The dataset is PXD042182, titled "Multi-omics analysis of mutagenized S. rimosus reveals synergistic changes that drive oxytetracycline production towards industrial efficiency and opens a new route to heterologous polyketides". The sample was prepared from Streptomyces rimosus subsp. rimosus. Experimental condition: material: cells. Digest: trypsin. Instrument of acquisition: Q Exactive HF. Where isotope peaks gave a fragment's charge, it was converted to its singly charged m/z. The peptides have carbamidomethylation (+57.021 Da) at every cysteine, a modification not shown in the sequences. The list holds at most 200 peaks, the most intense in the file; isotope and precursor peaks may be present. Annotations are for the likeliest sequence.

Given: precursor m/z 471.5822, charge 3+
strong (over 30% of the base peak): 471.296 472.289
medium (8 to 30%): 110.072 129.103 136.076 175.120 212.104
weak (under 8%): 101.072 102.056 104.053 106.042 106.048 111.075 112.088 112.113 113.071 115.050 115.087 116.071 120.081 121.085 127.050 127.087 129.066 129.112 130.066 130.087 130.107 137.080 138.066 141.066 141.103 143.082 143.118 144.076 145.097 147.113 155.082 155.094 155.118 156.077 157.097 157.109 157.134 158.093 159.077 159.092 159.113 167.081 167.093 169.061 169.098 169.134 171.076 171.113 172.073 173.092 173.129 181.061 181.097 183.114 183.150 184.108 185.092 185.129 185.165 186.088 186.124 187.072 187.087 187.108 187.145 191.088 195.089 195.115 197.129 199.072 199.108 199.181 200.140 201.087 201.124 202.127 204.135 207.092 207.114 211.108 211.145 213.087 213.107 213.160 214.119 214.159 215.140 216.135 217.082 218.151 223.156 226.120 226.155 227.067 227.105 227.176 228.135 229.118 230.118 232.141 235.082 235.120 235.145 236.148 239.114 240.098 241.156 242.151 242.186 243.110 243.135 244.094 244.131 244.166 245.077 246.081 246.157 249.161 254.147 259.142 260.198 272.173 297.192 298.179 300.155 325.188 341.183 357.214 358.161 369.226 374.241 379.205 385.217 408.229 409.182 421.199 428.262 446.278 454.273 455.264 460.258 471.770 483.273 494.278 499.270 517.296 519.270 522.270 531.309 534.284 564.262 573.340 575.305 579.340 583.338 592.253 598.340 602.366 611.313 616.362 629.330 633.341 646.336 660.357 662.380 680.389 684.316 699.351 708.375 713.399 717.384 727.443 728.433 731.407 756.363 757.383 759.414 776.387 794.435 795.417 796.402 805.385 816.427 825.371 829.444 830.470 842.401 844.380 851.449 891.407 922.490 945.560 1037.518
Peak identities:
- immonium H, 110.072
- immonium H isotope, 111.075
- y1-H2O, 129.103
- y1-NH3, 130.087
- immonium Y, 136.076
- immonium Y isotope, 137.080
- y1, 147.113
- immonium W, 159.092
- a2, 235.145
- a2 isotope, 236.148
- y2-H2O, 242.186
- internal AGN, 243.110
- internal DAG, 244.094
- y2, 260.198
- internal LDA, 300.155
- internal PHW, 421.199
- y3, 446.278
- internal PHWI, 534.284
- y4, 583.338
- y5, 680.389
- y6, 794.435
- y7, 851.449
- y8, 922.490
- y9, 1037.518
Candidate: VYLDAGNPHWIK
P(correct): 99%
Close rivals: -
Mods: none
Monoisotopic mass: 1411.7248 Da
Intensity explained: 19%
Protein: Glucanase (cenA1, A0ABY3Z663)
Location: 215-226
Protein's organism: Streptomyces rimosus